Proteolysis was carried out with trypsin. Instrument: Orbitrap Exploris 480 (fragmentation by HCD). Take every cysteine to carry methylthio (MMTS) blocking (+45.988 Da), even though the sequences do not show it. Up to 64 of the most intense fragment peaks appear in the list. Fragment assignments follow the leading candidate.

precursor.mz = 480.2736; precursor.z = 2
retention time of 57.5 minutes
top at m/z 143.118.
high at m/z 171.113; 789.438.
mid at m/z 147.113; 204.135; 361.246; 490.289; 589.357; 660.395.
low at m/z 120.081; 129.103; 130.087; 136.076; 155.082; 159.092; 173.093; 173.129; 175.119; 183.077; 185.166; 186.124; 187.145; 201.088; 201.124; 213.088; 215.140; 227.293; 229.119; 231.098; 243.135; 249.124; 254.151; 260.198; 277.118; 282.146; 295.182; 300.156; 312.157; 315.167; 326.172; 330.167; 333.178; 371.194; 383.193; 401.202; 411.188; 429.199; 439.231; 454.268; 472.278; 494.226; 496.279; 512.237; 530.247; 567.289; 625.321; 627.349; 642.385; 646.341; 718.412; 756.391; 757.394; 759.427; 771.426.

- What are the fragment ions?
  129.103 → y(1)-H2O
130.087 → y(1)-NH3
143.118 → a(2)
147.113 → y(1)
171.113 → b(2)
173.093 → internal-EA-CO
183.077 → internal-EA-H2O
187.145 → internal-TL-CO
201.088 → internal-EA
201.124 → internal-VE-CO
213.088 → internal-ET-H2O
215.140 → internal-TL
229.119 → internal-VE
231.098 → internal-ET
243.135 → internal-LE
260.198 → y(2)
282.146 → b(3)-H2O
295.182 → y(5)(2+)
300.156 → b(3)
312.157 → internal-VET-H2O
330.167 → internal-VET
361.246 → y(3)
371.194 → b(4)
401.202 → internal-AVET
429.199 → internal-EAVE
472.278 → y(4)-H2O
490.289 → y(4)
589.357 → y(5)
642.385 → y(6)-H2O
660.395 → y(6)
771.426 → y(7)-H2O
789.438 → y(7)

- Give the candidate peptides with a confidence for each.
  GLEAVETLK (confidence 0.99)

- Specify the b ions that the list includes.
  b2, b3 and b4.